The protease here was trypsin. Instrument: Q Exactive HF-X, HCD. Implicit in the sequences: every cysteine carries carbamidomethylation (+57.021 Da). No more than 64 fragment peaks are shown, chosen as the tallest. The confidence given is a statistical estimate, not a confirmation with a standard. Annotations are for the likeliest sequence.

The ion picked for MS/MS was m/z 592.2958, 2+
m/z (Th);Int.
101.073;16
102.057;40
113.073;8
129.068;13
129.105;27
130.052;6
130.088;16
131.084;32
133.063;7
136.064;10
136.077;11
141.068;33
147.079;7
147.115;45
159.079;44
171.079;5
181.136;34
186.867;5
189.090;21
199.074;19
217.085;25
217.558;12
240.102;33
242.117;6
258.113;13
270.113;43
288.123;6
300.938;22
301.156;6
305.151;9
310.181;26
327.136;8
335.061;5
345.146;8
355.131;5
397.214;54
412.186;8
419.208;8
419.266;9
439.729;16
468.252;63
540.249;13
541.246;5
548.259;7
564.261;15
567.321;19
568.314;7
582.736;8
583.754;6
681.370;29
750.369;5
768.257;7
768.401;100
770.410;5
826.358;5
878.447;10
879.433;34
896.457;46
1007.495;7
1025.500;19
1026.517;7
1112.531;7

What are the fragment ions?
y1 +K at 147.115, y2 +Y at 310.181, y3 +S at 397.214, y4 +A at 468.252, y5 +V at 567.321, y6 +N at 681.370, y7 +S at 768.401, y8 +Q at 896.457, y9 +E at 1025.500, y10 +S at 1112.531, b2 +AS at 159.079, b3 +E at 288.123, y1-H2O at 129.105, y1-NH3 at 130.088, y8-H2O at 878.447, y8-NH3 at 879.433, y8-H2O 2+ at 439.729, y9-H2O at 1007.495, y10-NH3 2+ at 548.259, b2-H2O at 141.068, b3-H2O at 270.113, a2 at 131.084, int SE-CO at 189.090, int SE-H2O at 199.074, int SE at 217.085, int EQ-H2O at 240.102, int EQ at 258.113, int SNV at 301.156, int SEQ-H2O at 327.136, int SEQ at 345.146, imm. Q at 101.073, imm. E at 102.057, imm. Y at 136.077

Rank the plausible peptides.
ASEQSNVASYK, 90%

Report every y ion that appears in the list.
y1, y2, y3, y4, y5, y6, y7, y8, y9 and y10.

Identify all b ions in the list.
b2 and b3.

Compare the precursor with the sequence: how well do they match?
Taking 592.2831 as the calculated m/z, the error equals +21.4 ppm.

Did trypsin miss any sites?
It has none.